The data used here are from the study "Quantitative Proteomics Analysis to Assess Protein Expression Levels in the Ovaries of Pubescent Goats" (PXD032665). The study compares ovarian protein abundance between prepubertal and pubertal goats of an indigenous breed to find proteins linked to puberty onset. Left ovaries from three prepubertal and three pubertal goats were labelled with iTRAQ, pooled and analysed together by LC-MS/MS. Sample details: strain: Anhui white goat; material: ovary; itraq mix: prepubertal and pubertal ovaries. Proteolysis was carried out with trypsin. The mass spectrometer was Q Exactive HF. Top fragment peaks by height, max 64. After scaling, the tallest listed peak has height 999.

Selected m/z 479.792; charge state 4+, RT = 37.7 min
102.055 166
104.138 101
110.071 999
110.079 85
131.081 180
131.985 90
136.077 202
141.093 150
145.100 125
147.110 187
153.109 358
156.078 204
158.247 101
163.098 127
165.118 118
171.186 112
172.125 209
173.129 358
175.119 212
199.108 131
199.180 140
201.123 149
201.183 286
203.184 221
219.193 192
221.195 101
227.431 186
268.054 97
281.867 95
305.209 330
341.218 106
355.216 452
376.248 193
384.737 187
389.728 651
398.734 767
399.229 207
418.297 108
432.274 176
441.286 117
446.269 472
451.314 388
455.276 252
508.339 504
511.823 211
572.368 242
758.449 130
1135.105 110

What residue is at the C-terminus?
Lysine, written K.

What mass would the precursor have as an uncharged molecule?
The expression (m/z − 1.00728) × 4 evaluates to 1915.139 Da.

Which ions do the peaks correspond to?
y1: 451.314
y2: 508.339
b1: 376.248
b3: 572.368
b4 2+: 355.216
b5 2+: 398.734
b6 2+: 455.276
b7 2+: 511.823
b5-H2O 2+: 389.728
b6-H2O 2+: 446.269
internal SI-CO: 173.129
internal SI: 201.123
imm(H): 110.071
whole tag: 305.209

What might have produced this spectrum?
{"(itraq8)-APVHSILLDSAGK(itraq8)": "99%"}

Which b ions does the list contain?
b1, b3, b4, b5, b6 and b7.

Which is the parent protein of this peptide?
All-trans-retinol 13,14-reductase (RETSAT, A0A452DUL4), residues 317 to 329.

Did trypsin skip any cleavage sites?
It has none.

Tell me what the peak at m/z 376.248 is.
m/z 376.248 is b1: the first residue (A), charge 1+.